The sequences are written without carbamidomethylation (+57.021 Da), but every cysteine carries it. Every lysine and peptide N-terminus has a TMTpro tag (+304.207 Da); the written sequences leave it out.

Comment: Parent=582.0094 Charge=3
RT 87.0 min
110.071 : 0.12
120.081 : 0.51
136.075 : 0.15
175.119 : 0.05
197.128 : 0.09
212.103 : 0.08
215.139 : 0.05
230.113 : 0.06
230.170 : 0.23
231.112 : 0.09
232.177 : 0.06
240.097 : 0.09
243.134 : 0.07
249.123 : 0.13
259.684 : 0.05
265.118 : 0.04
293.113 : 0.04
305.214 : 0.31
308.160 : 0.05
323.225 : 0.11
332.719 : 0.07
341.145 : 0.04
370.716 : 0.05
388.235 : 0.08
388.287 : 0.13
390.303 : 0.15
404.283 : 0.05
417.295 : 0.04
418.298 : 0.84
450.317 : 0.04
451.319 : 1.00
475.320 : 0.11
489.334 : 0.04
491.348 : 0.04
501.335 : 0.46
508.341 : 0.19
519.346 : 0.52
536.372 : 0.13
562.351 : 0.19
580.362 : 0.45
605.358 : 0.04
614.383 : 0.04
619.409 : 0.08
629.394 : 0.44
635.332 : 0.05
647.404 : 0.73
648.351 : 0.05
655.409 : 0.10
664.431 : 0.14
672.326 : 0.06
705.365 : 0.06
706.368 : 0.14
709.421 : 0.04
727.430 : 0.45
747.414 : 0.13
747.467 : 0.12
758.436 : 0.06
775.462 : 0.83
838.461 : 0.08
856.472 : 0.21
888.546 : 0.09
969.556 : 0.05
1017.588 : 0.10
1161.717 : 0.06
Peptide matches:
1. LTQQLEFEK [0.99]
Modified residues: only the fixed ones | Monoisotopic mass: 1743.0064 Da | Share of listed intensity explained: 72% | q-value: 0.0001 | Protein: CTTNBP2 N-terminal-like protein (Cttnbp2nl, Q99LJ0) | Position in protein: 143-151 | Observed mass: 1743.006 Da
Fragment assignments: 120.081 -> Imm-F, 212.103 -> int(TQ-H2O), 215.139 -> int(LE-CO), 230.113 -> int(TQ), 243.134 -> int(LE), 305.214 -> whole tag, 390.303 -> a_1, 418.298 -> b_1, 451.319 -> y_1, 491.348 -> a_2, 501.335 -> b_2-H2O, 519.346 -> b_2, 562.351 -> y_2-H2O, 580.362 -> y_2, 619.409 -> a_3, 629.394 -> b_3-H2O, 647.404 -> b_3, 709.421 -> y_3-H2O, 727.430 -> y_3, 747.467 -> a_4, 758.436 -> b_4-NH3, 775.462 -> b_4, 838.461 -> y_4-H2O, 856.472 -> y_4, 888.546 -> b_5, 969.556 -> y_5, 1017.588 -> b_6

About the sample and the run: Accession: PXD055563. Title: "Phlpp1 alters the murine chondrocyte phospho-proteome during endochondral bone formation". Taxon: Mus musculus. Digestion enzyme: trypsin. Spectra from Orbitrap Fusion Lumos.